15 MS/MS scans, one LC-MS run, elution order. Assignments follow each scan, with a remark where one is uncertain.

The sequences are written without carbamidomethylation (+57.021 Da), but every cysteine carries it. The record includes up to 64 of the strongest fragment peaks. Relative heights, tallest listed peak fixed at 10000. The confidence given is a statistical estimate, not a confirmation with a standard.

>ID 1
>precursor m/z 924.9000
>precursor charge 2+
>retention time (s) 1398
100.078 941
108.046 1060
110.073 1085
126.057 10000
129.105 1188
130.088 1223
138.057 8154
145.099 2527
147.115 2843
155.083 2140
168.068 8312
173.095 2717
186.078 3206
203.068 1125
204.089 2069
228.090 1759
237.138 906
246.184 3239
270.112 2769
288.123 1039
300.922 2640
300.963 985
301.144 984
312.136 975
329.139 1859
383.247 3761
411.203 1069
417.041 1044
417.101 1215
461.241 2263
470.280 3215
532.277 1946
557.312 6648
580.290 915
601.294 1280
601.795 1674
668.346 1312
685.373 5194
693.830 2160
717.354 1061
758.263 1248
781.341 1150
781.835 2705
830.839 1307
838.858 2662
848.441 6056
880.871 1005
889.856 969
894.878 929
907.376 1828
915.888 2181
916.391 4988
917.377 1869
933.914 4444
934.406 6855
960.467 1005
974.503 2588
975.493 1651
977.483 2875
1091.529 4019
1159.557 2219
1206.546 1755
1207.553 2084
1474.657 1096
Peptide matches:
1) ATDSD(-18.01)GNDNEYQSSHVK (70%)
2) ATDS(-18.01)DGNDNEYQSSHVK (10%)
3) ATDSDGND(-18.01)NEYQSSHVK (5%)
4) another sequence or form (15%)
These differ only in where the modification sits.
From protein: YopX protein domain-containing protein (RAK27_17645, A0AAW9KEC1)
Position in protein: 119-135
Identified fragments, taking the likeliest candidate:
  110.073 H immonium
  129.105 y1-H2O
  130.088 y1-NH3
  145.099 a2
  147.115 y1
  155.083 b2-H2O
  173.095 b2
  246.184 y2
  270.112 b3-H2O
  288.123 b3
  312.136 int(SSH)
  383.247 y3
  411.203 int(SSHV)
  470.280 y4
  557.312 y5
  668.346 y6-NH3
  685.373 y6
  758.263 b8
  781.341 y14²⁺
  838.858 y15²⁺
  848.441 y7
  880.871 y16-NH3²⁺
  915.888 precursor-H2O²⁺
  916.391 precursor-NH3²⁺
  960.467 y8-NH3
  977.483 y8
  1091.529 y9
  1206.546 y10
  1207.553 y10 13C
  1474.657 y13

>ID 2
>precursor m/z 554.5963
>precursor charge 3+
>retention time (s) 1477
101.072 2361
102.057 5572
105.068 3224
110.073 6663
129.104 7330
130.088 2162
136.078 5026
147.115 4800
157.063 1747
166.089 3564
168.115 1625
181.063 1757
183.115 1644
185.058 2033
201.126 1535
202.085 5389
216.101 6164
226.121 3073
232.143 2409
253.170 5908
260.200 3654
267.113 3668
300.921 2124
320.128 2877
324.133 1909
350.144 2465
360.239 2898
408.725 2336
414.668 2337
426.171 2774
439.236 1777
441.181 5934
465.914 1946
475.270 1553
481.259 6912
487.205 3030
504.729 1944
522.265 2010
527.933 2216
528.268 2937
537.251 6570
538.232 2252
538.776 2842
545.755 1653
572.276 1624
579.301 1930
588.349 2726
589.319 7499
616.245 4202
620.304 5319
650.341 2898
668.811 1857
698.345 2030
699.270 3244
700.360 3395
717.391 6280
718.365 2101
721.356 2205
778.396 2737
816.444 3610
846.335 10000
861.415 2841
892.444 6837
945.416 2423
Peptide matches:
1) HEGYETEVQNN(+0.98)GRK (98%)
Calculated mass: 1660.7441 Da
Precursor mass error: +13.8 ppm
Matched intensity: 38%
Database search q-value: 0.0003
From protein: Response regulator transcription factor (RAK27_06570, A0AAW9K3N5)
Position in protein: 23-36
Identified fragments:
  101.072 Q immonium
  102.057 E immonium
  110.073 H immonium
  129.104 y1-H2O
  130.088 y1-NH3
  136.078 Y immonium
  147.115 y1
  267.113 b2
  324.133 b3
  350.144 b6-H2O²⁺
  360.239 y3
  408.725 y7²⁺
  414.668 b7-H2O²⁺
  475.270 y4
  487.205 b4
  589.319 y5
  616.245 b5
  698.345 y12²⁺
  816.444 y7
  846.335 b7
  945.416 b8

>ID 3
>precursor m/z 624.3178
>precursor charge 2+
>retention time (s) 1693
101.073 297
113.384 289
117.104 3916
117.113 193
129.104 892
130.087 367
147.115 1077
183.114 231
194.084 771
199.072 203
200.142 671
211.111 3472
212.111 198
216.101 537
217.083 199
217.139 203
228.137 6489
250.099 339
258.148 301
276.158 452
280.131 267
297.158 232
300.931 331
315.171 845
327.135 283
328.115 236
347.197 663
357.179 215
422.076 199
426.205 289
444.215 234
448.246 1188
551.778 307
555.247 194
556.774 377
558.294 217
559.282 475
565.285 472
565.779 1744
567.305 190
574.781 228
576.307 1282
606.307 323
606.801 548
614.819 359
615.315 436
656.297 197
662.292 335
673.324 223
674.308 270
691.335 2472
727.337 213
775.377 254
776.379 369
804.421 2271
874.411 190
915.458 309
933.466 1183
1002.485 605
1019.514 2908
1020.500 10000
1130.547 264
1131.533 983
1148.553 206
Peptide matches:
1) VQSQ(+0.98)LDQTAEK (99%)
Calculated mass: 1246.6041 Da
Precursor mass error: +13.6 ppm
Matched intensity: 74%
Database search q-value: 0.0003
From protein: Glycerol dehydrogenase (RAK27_13715, A0AAW9K559)
Position in protein: 44-54
Identified fragments:
  101.073 Q immonium
  129.104 y1-H2O
  130.087 y1-NH3
  147.115 y1
  199.072 int(SQ(+0.98)-H2O)
  200.142 a2
  211.111 b2-NH3
  216.101 int(QS)
  217.083 int(SQ(+0.98))
  228.137 b2
  258.148 y2-H2O
  276.158 y2
  297.158 b3-H2O
  315.171 b3
  347.197 y3
  357.179 int(LDQ)
  426.205 b4-H2O
  444.215 b4
  448.246 y4
  558.294 y5-H2O
  559.282 y5-NH3
  565.779 y10-H2O²⁺
  574.781 y10²⁺
  576.307 y5
  615.315 precursor-H2O²⁺
  673.324 y6-H2O
  674.308 y6-NH3
  691.335 y6
  804.421 y7
  915.458 y8-H2O
  933.466 y8
  1002.485 y9-H2O
  1020.500 y9
  1130.547 y10-H2O
  1131.533 y10-NH3
  1148.553 y10

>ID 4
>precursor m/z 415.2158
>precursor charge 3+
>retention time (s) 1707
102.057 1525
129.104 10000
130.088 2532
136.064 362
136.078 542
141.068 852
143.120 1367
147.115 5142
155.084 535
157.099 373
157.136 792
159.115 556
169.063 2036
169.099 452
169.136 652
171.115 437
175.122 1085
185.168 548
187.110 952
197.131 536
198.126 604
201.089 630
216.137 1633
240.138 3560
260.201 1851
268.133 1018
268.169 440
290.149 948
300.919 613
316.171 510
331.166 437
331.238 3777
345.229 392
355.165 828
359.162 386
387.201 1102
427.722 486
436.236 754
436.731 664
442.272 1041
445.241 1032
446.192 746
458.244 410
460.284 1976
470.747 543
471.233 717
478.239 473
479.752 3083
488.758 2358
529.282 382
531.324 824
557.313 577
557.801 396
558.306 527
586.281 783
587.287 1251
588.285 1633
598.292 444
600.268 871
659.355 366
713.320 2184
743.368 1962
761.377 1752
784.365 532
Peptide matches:
1) EGVS(-18.01)KDDAEALK (35%)
2) EGVSKD(-18.01)DAEALK (25%)
3) EGVSKDD(-18.01)AEALK (20%)
4) E(-18.01)GVSKDDAEALK (5%)
These differ only in where the modification sits.
From protein: Large ribosomal subunit protein bL12 (rplL, A0AAW9K7U4)
Position in protein: 97-108
Identified fragments, taking the likeliest candidate:
  102.057 a1
  129.104 y1-H2O
  130.088 y1-NH3
  147.115 y1
  157.099 int(GV)
  169.063 b2-H2O
  169.099 int(VS(-18.01))
  198.126 int(S(-18.01)K)
  201.089 int(AE)
  260.201 y2
  268.133 b3-H2O
  331.238 y3
  355.165 b4
  359.162 int(KDD)
  436.236 y8-H2O²⁺
  436.731 y8-NH3²⁺
  442.272 y4-H2O
  445.241 y8²⁺
  460.284 y4
  470.747 y9-H2O²⁺
  479.752 y9²⁺
  529.282 y10²⁺
  531.324 y5
  557.801 y11²⁺
  558.306 y11²⁺ 13C
  598.292 b6
  713.320 b7
  743.368 y7-H2O
  761.377 y7
  784.365 b8

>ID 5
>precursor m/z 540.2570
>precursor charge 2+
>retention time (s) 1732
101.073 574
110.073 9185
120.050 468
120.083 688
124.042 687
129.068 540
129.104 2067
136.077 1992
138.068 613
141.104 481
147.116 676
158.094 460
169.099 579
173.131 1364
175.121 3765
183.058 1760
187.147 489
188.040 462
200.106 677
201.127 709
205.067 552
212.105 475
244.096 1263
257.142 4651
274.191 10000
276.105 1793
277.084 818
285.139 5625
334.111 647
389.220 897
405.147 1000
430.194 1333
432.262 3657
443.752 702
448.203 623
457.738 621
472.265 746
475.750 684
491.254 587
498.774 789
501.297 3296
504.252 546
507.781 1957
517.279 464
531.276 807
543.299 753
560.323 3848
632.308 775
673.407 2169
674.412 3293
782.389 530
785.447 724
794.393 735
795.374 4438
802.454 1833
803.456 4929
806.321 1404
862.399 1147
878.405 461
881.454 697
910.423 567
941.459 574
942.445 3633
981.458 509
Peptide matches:
1) HFYQN(+0.98)DVR (95%)
Calculated mass: 1078.4832 Da
Precursor mass error: +15.0 ppm
Matched intensity: 49%
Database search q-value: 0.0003
Identified fragments:
  101.073 Q immonium
  110.073 H immonium
  120.083 F immonium
  136.077 Y immonium
  158.094 y1-NH3
  175.121 y1
  244.096 int(QN(+0.98))
  257.142 a2
  274.191 y2
  285.139 b2
  389.220 y3
  430.194 b3-H2O
  448.203 b3
  504.252 y4
  632.308 y5
  795.374 y6
  806.321 b6
  942.445 y7

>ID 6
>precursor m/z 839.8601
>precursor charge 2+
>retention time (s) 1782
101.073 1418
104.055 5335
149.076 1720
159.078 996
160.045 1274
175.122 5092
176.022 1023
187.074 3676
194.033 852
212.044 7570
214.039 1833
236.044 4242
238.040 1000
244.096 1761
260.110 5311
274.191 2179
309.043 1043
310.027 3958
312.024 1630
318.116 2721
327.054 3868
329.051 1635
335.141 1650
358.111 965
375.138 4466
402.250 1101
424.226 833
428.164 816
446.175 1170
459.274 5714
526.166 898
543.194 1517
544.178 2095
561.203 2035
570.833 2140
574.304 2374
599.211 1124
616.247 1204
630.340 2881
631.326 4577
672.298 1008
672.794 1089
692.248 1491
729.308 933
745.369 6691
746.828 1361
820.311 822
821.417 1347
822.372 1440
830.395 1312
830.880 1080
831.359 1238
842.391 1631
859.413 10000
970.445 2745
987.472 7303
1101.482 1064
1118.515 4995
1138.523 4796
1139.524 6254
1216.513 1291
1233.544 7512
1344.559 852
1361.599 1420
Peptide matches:
1) GEMQDMQNNGN(+0.98)GQVR (95%)
Calculated mass: 1677.6835 Da
Precursor mass error: +13.2 ppm
Matched intensity: 63%
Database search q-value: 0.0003
Identified fragments:
  101.073 Q immonium
  104.055 M immonium
  159.078 a2
  175.122 y1
  187.074 b2
  244.096 int(QD)
  260.110 int(MQ)
  274.191 y2
  318.116 b3
  375.138 int(MQD)
  402.250 y3
  428.164 b4-H2O
  446.175 b4
  459.274 y4
  543.194 b5-H2O
  544.178 b5-NH3
  561.203 b5
  574.304 y5
  631.326 y6
  672.298 y12-H2O²⁺
  672.794 y12-NH3²⁺
  692.248 b6
  745.369 y7
  746.828 y13²⁺
  820.311 b7
  842.391 y8-NH3
  859.413 y8
  970.445 y9-NH3
  987.472 y9
  1101.482 y10-NH3
  1118.515 y10
  1216.513 y11-NH3
  1233.544 y11
  1361.599 y12

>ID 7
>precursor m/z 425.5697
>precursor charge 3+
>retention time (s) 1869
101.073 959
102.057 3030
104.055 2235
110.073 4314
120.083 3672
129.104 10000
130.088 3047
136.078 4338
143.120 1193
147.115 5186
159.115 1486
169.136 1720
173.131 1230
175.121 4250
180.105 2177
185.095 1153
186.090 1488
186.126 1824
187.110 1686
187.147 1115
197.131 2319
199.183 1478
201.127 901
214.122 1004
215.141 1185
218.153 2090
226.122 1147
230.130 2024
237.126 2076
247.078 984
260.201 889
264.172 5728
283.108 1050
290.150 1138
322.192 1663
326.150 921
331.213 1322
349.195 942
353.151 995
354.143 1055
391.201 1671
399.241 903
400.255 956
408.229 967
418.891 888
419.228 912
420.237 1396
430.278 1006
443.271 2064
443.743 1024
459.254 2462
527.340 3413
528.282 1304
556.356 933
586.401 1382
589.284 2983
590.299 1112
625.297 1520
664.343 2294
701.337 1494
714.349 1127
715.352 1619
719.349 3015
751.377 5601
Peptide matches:
1) KNVTIET(-18.01)SAMAK (20%)
2) KNVTIETS(-18.01)AMAK (10%)
3) another sequence or form (70%)
These differ only in where the modification sits.
Identified fragments, taking the likeliest candidate:
  102.057 E immonium
  104.055 M immonium
  129.104 y1-H2O
  130.088 y1-NH3
  147.115 y1
  201.127 y2-NH3
  218.153 y2
  226.122 b2-NH3
  349.195 y3
  419.228 b8-H2O²⁺
  420.237 y4
  443.271 b4
  556.356 b5
  590.299 y6
  701.337 y7-H2O
  719.349 y7

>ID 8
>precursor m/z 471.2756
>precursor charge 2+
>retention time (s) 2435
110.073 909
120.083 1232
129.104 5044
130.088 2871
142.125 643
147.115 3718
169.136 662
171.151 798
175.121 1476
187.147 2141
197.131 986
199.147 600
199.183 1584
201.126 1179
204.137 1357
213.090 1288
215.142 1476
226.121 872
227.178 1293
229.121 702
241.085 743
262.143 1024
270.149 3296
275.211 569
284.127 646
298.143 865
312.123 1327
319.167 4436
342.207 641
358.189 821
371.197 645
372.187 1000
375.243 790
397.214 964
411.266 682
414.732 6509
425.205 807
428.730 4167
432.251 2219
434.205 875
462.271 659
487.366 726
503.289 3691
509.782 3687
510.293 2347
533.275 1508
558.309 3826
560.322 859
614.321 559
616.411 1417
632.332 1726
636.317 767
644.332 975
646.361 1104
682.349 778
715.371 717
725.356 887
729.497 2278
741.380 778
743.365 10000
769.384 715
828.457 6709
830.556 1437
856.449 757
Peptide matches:
1) LLT(-18.01)EALGDK (85%)
2) another sequence or form (15%)
Calculated mass: 940.5229 Da
Precursor mass error: +14.5 ppm
Matched intensity: 41%
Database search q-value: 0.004
From protein: Enolase (eno, A0AAW9JYH5)
Position in protein: 303-311
Identified fragments:
  129.104 y1-H2O
  130.088 y1-NH3
  147.115 y1
  199.183 a2
  227.178 b2
  262.143 y2
  284.127 int(T(-18.01)EA)
  319.167 y3
  358.189 y7²⁺
  371.197 int(EALG)
  397.214 int(LT(-18.01)EA)
  414.732 y8²⁺
  432.251 y4
  462.271 precursor-H2O²⁺
  503.289 y5
  614.321 y6-H2O
  632.332 y6
  715.371 y7
  828.457 y8

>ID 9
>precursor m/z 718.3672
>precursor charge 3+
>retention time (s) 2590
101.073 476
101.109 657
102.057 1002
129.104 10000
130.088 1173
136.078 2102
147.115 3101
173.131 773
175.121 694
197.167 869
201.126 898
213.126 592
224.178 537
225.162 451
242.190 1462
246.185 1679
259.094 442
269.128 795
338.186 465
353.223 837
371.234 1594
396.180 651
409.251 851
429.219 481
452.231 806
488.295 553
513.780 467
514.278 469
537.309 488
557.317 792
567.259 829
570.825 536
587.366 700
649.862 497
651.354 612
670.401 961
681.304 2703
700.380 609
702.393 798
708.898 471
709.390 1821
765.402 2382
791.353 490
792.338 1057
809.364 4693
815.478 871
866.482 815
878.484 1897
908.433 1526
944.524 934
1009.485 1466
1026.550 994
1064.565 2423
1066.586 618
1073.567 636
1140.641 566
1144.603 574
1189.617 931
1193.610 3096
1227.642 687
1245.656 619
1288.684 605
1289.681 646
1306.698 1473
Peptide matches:
1) KPYVVN(+0.98)IEEATVQNDNYR (99%)
Calculated mass: 2152.0437 Da
Precursor mass error: +16.8 ppm
Matched intensity: 34%
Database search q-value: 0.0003
From protein: Cupin type-2 domain-containing protein (BN424_mp0067, A0A1Z5AYQ9)
Position in protein: 11-28
Identified fragments:
  101.073 Q immonium
  101.109 a1
  102.057 E immonium
  136.078 Y immonium
  175.121 y1
  338.186 y2
  396.180 y6-H2O²⁺
  452.231 y3
  488.295 b4
  567.259 y4
  587.366 b5
  681.304 y5
  702.393 b6
  791.353 y6-H2O
  792.338 y6-NH3
  809.364 y6
  815.478 b7
  908.433 y7
  944.524 b8
  1009.485 y8
  1073.567 b9
  1144.603 b10
  1227.642 b11-H2O
  1245.656 b11

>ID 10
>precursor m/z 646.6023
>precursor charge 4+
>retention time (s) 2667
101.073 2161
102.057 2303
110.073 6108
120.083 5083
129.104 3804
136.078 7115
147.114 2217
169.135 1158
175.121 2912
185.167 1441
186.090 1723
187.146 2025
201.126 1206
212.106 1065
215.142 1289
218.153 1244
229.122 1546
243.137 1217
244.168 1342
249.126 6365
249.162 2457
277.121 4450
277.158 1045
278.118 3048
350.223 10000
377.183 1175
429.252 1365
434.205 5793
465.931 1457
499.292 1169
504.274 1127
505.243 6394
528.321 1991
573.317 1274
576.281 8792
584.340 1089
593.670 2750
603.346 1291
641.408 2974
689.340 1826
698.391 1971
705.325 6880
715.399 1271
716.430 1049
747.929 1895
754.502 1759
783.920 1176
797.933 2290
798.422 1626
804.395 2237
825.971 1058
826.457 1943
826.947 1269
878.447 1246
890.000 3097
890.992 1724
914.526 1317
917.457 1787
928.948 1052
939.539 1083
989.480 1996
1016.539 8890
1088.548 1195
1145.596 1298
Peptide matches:
1) VLHPVAGKPMVEHVVGQVEAAGSDR isolated at M+1 (99%)
Calculated mass: 2581.3435 Da
Matched intensity: 47%
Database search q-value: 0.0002
From protein: Bifunctional protein GlmU (glmU, A0AAW9JRB1)
Position in protein: 24-48
Identified fragments:
  101.073 Q immonium
  102.057 E immonium
  110.073 H immonium
  175.121 y1
  185.167 a2
  186.090 int(GQ)
  201.126 int(VE-CO)
  229.122 int(VE)
  350.223 b3
  377.183 y3
  434.205 y4
  465.931 b13³⁺
  505.243 y5
  576.281 y6
  593.670 b17³⁺
  698.391 b13²⁺
  705.325 y7
  747.929 b14²⁺
  804.395 y8
  825.971 b16²⁺
  890.000 b17²⁺
  939.539 b18²⁺
  989.480 y10
  1088.548 y11

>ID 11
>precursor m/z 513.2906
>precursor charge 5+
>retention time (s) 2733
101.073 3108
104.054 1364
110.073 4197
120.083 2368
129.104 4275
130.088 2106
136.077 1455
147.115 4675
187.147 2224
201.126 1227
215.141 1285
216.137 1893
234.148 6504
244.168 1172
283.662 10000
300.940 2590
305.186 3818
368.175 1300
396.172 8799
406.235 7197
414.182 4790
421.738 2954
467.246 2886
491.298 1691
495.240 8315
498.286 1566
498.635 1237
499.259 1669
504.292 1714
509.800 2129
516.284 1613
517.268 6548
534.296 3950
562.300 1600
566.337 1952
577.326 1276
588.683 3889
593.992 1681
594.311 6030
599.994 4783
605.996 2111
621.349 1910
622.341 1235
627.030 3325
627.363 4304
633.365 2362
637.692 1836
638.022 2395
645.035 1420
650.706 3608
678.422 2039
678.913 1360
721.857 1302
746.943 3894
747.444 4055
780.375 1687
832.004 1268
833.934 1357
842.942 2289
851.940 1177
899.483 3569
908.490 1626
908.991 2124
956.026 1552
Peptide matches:
1) EFHVVADTGIHARPATLLVQTASK isolated at M+1 (99%)
Calculated mass: 2560.3762 Da
Matched intensity: 67%
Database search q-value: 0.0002
From protein: Phosphocarrier protein HPr (RAK27_07445, A0AAW9JPW0)
Position in protein: 5-28
Identified fragments:
  101.073 Q immonium
  110.073 H immonium
  120.083 F immonium
  129.104 y1-H2O
  130.088 y1-NH3
  147.115 y1
  187.147 int(TL-CO)
  215.141 int(TL)
  216.137 y2-H2O
  234.148 y2
  305.186 y3
  396.172 b3-H2O
  406.235 y4
  414.182 b3
  495.240 b4-H2O
  516.284 y5-H2O
  517.268 y5-NH3
  534.296 y5
  588.683 y17³⁺
  594.311 b5-H2O
  605.996 b17³⁺
  627.030 y18³⁺
  627.363 y18³⁺ 13C
  633.365 y6
  650.706 y19³⁺
  746.943 y14²⁺
  747.444 y14²⁺ 13C
  780.375 b7-H2O
  832.004 y16²⁺
  842.942 b16-H2O²⁺
  851.940 b16²⁺
  899.483 b17-H2O²⁺
  908.490 b17²⁺
  908.991 b17²⁺ 13C
  956.026 b18-H2O²⁺

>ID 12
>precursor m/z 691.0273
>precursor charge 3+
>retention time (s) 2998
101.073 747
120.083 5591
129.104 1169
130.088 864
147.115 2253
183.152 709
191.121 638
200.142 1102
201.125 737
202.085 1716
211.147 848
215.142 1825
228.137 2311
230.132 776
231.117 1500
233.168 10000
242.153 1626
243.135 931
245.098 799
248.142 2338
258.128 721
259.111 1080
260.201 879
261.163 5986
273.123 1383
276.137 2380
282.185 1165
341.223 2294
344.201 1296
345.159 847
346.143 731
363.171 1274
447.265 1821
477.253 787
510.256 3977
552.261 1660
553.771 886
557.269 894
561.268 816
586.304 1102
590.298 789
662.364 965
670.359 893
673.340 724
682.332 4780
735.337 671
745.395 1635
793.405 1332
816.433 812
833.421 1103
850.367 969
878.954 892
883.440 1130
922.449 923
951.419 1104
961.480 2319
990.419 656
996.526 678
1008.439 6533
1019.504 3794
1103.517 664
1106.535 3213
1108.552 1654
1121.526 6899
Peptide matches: unassigned

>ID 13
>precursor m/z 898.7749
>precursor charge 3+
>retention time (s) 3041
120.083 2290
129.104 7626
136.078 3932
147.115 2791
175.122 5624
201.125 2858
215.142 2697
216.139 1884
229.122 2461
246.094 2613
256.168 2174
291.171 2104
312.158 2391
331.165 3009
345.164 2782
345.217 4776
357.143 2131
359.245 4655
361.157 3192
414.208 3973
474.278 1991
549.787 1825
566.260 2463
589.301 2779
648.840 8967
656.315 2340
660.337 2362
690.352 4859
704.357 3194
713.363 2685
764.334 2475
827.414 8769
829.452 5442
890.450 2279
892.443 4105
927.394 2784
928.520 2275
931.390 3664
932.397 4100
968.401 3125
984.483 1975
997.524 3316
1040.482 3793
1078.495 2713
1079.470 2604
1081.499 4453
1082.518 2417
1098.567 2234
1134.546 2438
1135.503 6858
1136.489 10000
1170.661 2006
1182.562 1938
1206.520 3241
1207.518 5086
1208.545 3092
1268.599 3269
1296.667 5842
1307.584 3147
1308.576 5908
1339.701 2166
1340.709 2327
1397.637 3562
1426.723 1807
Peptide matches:
1) KSN(+0.98)GDNFYILDEPTTGLHTDDIAR isolated at M+1 (75%)
2) KSNGDN(+0.98)FYILDEPTTGLHTDDIAR isolated at M+1 (10%)
From protein: UvrABC system protein A (uvrA, A0AAW9JU16)
Position in protein: 845-868
Identified fragments, taking the likeliest candidate:
  120.083 F immonium
  136.078 Y immonium
  175.122 y1
  201.125 int(LD-CO)
  216.139 b2
  229.122 int(LD)
  331.165 b3
  359.245 y3
  414.208 y7²⁺
  474.278 y4
  549.787 y10²⁺
  589.301 y5
  648.840 y12²⁺
  690.352 y6
  704.357 y13-H2O²⁺
  713.363 y13²⁺
  764.334 b7
  827.414 y7
  892.443 precursor-H2O³⁺
  927.394 b8
  997.524 y9
  1040.482 b9
  1098.567 y10
  1268.599 b11
  1296.667 y12
  1397.637 b12

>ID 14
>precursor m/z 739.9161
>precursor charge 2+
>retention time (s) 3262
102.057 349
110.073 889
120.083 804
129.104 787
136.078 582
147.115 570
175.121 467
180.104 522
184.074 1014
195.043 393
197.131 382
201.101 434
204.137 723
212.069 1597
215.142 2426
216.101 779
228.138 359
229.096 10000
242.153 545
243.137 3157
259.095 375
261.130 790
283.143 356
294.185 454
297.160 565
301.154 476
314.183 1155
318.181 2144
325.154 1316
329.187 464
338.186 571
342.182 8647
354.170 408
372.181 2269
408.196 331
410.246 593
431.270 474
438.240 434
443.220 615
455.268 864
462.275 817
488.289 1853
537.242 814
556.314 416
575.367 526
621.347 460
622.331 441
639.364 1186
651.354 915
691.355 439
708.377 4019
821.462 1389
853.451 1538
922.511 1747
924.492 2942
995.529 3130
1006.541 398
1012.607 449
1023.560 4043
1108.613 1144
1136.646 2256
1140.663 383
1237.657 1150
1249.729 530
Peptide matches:
1) NNLLTTIGYGINGK isolated at M+1 (99%)
Calculated mass: 1476.7936 Da
Matched intensity: 62%
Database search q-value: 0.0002
From protein: Glycerol kinase (glpK, A0AAW9JWY8)
Position in protein: 285-298
Identified fragments:
  129.104 y1-H2O
  136.078 Y immonium
  147.115 y1
  197.131 int(LT-H2O)
  201.101 a2
  204.137 y2
  212.069 b2-NH3
  215.142 int(LT)
  228.138 int(NL)
  229.096 b2
  301.154 y3-NH3
  314.183 a3
  318.181 y3
  325.154 b3-NH3
  342.182 b3
  431.270 y4
  438.240 b4-NH3
  455.268 b4
  488.289 y5
  556.314 b5
  651.354 y6
  691.355 y7-NH3
  708.377 y7
  821.462 y8
  922.511 y9
  1006.541 y10-NH3
  1023.560 y10
  1136.646 y11
  1249.729 y12

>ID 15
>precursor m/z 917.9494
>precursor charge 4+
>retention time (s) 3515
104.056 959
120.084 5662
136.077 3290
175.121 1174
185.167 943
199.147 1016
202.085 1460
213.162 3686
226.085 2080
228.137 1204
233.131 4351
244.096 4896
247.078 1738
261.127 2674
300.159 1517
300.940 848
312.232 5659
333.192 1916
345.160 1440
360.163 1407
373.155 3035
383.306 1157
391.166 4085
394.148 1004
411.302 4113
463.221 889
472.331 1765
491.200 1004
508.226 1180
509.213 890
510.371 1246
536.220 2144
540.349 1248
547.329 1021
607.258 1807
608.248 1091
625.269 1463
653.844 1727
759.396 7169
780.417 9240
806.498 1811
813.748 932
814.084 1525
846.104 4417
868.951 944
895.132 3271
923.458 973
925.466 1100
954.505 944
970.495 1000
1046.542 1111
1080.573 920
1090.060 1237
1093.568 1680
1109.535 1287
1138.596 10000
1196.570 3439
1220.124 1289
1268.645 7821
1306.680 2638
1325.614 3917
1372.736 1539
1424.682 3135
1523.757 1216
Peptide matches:
1) ENFYALDMFPYPSGQGLHVGHPEGYTATDILAR isolated at M+2 (90%)
Calculated mass: 3665.7249 Da
Matched intensity: 60%
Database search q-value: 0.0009
Identified fragments:
  104.056 M immonium
  120.084 F immonium
  136.077 Y immonium
  175.121 y1
  226.085 b2-H2O
  233.131 int(PY-CO)
  244.096 b2
  247.078 int(DM)
  261.127 int(PY)
  300.159 int(ALD)
  360.163 int(LDM)
  373.155 b3-H2O
  391.166 b3
  394.148 int(DMF)
  472.331 y4
  491.200 int(DMFP)
  536.220 b4-H2O
  607.258 b5-H2O
  608.248 b5-NH3
  625.269 b5
  653.844 y12²⁺
  759.396 y22³⁺
  813.748 y23³⁺
  814.084 y23³⁺ 13C
  846.104 y24³⁺
  868.951 y16²⁺
  895.132 y25³⁺
  1046.542 y20²⁺
  1080.573 y10
  1090.060 y21²⁺
  1138.596 y22²⁺
  1220.124 y23²⁺
  1268.645 y24²⁺
  1306.680 y12

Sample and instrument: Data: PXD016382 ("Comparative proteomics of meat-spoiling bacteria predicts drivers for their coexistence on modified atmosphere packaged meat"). The sample: material: bacterial cells; medium: meat simulation medium; time: exponential growth phase. The sample was digested using trypsin. The spectra come from Q Exactive HF-X, and fragmentation was by HCD.